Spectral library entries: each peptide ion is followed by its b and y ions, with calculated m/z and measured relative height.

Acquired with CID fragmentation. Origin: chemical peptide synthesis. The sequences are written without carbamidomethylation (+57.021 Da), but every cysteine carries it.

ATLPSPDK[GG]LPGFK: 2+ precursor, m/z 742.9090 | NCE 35
448.255	10	y4
459.756	1	y7++
508.282	9	y8++
551.798	2	y9++
561.340	2	y5
567.811	2	b10++
596.322	4	b11++
600.325	100	y10++
656.867	23	y11++
682.341	1	b7
707.390	1	y12++
803.477	2	y6
1015.557	8	y8
1037.563	6	b9
1102.589	2	y9
1199.642	10	y10

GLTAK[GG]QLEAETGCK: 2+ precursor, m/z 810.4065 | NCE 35
272.160	4	b3
307.143	11	y2
343.198	5	b4
364.165	23	y3
397.671	4	y7++
413.743	4	b7++
454.213	3	y8++
465.213	61	y4
478.264	2	b8++
513.783	2	b9++
518.242	2	y9++
578.304	2	b10++
585.336	50	b5
594.255	42	y5
639.311	56	y10++
657.338	1	b12++
665.292	100	y6
674.830	46	y11++
713.394	31	b6
725.354	94	y12++
737.354	5	b13++
781.896	30	y13++
794.335	65	y7
826.478	25	b7
907.419	78	y8
955.521	46	b8
1026.558	28	b9
1035.478	85	y9
1155.600	30	b10
1256.648	16	b11
1277.615	27	y10
1313.670	3	b12
1348.653	7	y11
1449.700	2	y12
1473.700	5	b13

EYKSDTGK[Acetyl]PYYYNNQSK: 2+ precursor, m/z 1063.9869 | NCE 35
476.246	2	y4
590.289	6	y5
606.283	3	b10++
623.267	7	b5
687.814	3	b11++
724.315	3	b6
753.353	15	y6
781.336	1	b7
853.886	2	y14++
916.416	21	y7
917.934	13	y15++
951.442	26	b8
990.934	3	b16++
999.466	12	y16++
1048.495	4	b9
1079.479	2	y8
1176.532	100	y9
1211.558	3	b10
1346.638	3	y10
1374.621	5	b11
1403.659	9	y11
1504.707	13	y12
1537.685	2	b12
1619.734	2	y13
1706.766	6	y14
1765.770	1	b14